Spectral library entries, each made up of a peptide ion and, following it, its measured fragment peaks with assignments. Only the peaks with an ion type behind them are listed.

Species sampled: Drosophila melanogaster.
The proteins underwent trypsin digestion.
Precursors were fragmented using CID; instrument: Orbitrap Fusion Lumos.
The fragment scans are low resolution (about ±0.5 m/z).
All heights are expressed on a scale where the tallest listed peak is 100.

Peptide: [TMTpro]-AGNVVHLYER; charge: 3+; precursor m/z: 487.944
> 175.14 8 (y1)
> 304.21 3 (y2)
> 323.73 13 (b4(2+))
> 359.29 77 (y5(2+))
> 373.34 5 (b5(2+))
> 408.86 18 (y6(2+))
> 433.29 4 (b2)
> 441.80 67 (b6(2+))
> 458.32 6 (y7(2+))
> 467.22 35 (y3)
> 468.18 7 (y3 13C)
> 482.10 13 (precursor-H2O(3+))
> 498.45 15 (b7(2+))
> 547.31 49 (b3)
> 548.25 9 (b3 13C)
> 580.33 54 (y4)
> 581.34 8 (y4 13C)
> 618.41 5 (a4)
> 644.44 22 (b9(2+))
> 646.36 79 (b4)
> 647.38 10 (b4 13C)
> 717.37 100 (y5)
> 718.37 28 (y5 13C)
> 745.48 57 (b5)
> 746.43 10 (b5 13C)
> 816.48 16 (y6)
> 817.47 4 (y6 13C)
Probability: 0.99

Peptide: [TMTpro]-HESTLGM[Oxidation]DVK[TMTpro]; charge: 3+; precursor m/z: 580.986
> 380.33 10 (b4(2+))
> 406.79 11 (y4(2+))
> 427.81 16 (b5-H2O(2+))
> 435.13 7 (y5(2+))
> 436.90 12 (b5(2+))
> 451.33 100 (y1)
> 452.37 8 (y1 13C)
> 456.40 7 (b6-H2O(2+))
> 465.40 25 (b6(2+))
> 491.88 9 (y6(2+))
> 538.93 43 (b7(2+))
> 550.37 30 (y2)
> 551.35 8 (y2 13C)
> 575.06 33 (precursor-H2O(3+))
> 596.40 77 (b8(2+))
> 645.97 85 (b9(2+))
> 665.46 32 (y3)
> 666.44 8 (y3 13C)
> 759.38 10 (b4)
> 812.51 7 (y4)
> 869.49 26 (y5)
> 870.48 7 (y5 13C)
> 872.50 12 (b5)
> 929.52 7 (b6)
Probability: 0.99